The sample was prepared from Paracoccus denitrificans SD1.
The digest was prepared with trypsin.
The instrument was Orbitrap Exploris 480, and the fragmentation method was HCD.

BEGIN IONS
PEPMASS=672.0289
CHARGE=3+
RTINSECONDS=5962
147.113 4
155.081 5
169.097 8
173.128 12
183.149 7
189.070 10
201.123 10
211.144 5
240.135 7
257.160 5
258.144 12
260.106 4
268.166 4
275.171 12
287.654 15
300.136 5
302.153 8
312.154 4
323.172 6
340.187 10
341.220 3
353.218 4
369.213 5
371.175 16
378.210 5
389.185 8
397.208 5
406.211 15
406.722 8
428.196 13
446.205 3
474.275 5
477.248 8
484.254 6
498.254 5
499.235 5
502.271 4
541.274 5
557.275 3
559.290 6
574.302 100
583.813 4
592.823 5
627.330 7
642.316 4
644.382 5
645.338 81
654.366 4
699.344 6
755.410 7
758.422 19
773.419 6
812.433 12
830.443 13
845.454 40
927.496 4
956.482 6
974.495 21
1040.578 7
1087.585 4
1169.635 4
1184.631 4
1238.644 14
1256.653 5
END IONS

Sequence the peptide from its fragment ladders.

For the precursor at m/z 672.0289 in charge state 3+, the neutral mass is 2013.065 Da.

y series, reading in from the C-terminus, initial value water plus a proton (19.018):
y1 147.113: +128.095 = K
y2 275.171: +128.058 = Q
y3 406.211: +131.040 = M
y4 477.248: +71.037 = A
y5 574.302: +97.054 = P
y6 645.338: +71.036 = A
y7 758.422: +113.084 = L/I
y8 845.454: +87.032 = S
y9 974.495: +129.041 = E
y10 1087.585: +113.090 = L/I
y11 1184.631: +97.046 = P
Going from the last y ion to the whole peptide (MH+): 829.44 = a gap of unknown composition

b ions: N-terminus first, starting mass one proton (1.007):
b2 189.070: +188.063 = perhaps G + M, or S + T (order unknown)
b3 302.153: +113.083 = L/I
b4 389.185: +87.032 = S
b5 502.271: +113.086 = L/I
b6 559.290: +57.019 = G
b8 773.419: +214.129 = perhaps L/I + T (order unknown)
b9 830.443: +57.024 = G
b10 927.496: +97.053 = P
b11 1040.578: +113.082 = L/I
b13 1256.653: +216.075 = perhaps C + L/I, or D + T, or E + S (order unknown)

Putting the steps together: [gap 188.063]LSLG[gap 214.129]GPLESLAPAMQK. This is not a full sequence. Each L may be isoleucine.

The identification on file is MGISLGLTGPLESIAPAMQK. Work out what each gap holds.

The gap of 188.063 is MG, calculated 188.062.
The gap of 214.129 is LT, calculated 214.132.
Total: 2013.064 Da calculated, 2013.065 Da from the precursor.

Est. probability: 99%
Marked peaks:
y5 574.302
y6 645.338
y8 845.454
y9 974.495
y7 758.422
b4-H2O 371.175
y5²⁺ 287.654
y3 406.211
b13-H2O 1238.644
b9 830.443
internal PAMQ 428.196
y2 275.171
b9-H2O 812.433
internal IS-CO 173.128
y2-NH3 258.144
internal PLE 340.187
b2 189.070
internal IS 201.123
internal AP 169.097
y4 477.248
b3 302.153
b4 389.185
b8-H2O 755.410
internal PL-CO 183.149
internal APA 240.135
b11 1040.578
y6²⁺ 323.172
b8 773.419
y9-H2O 956.482
b6 559.290
b5-H2O 484.254
internal GP 155.081
b13 1256.653
internal PAM 300.136
internal PL 211.144
b6-H2O 541.274
a5 474.275
internal GPLE 397.208
y2-H2O 257.160
y11²⁺ 592.823
internal LTGP 369.213
b5 502.271
y1 147.113
b10 927.496
y11 1184.631
b7-H2O 654.366
internal GPL 268.166
internal IAPA 353.218
y11-H2O²⁺ 583.813
internal MQ 260.106
y10 1087.585
y5-NH3 557.275